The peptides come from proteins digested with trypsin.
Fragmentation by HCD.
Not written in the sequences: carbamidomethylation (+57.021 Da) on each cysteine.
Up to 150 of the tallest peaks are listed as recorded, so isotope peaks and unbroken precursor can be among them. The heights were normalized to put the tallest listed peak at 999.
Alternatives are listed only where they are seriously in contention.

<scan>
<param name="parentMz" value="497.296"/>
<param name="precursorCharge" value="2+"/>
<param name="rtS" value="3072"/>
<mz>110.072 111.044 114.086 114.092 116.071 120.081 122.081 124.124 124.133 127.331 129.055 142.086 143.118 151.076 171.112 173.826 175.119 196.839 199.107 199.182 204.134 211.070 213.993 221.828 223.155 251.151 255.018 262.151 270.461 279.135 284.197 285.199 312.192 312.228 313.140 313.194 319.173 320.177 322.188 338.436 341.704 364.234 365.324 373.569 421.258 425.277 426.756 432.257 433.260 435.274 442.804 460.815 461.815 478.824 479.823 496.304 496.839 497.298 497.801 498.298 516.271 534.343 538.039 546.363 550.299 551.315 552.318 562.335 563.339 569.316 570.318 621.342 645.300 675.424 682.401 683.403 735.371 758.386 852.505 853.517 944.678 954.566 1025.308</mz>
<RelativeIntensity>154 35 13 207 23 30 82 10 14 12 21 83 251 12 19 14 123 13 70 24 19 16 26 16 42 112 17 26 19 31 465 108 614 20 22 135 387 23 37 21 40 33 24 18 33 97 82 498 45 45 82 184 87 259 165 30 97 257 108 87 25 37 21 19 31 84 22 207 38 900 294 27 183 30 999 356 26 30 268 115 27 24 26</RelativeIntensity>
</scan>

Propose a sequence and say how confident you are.
1) [Acetyl]-VGILHLGSR, 0.99

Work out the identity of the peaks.
110.072  immonium H
114.092  a1
142.086  b1
171.112  a2
175.119  y1
199.107  b2
223.155  internal-LH-CO
251.151  internal-LH
262.151  y2
284.197  a3
285.199  a3 M+1
312.192  b3
313.194  b3 M+1
319.173  y3
320.177  y3 M+1
341.704  y6++
364.234  internal-ILH
421.258  internal-GILH
425.277  b4
426.756  y8++
432.257  y4
433.260  y4 M+1
497.298  p++
497.801  p++ M+1
498.298  p++ M+2
534.343  a5
562.335  b5
563.339  b5 M+1
569.316  y5
570.318  y5 M+1
675.424  b6
682.401  y6
683.403  y6 M+1
852.505  y8

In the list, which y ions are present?
y1, y2, y3, y4, y5, y6 and y8.

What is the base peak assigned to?
That peak, m/z 682.401, is y6: the last 6 residues (LHLGSR), charge 1+.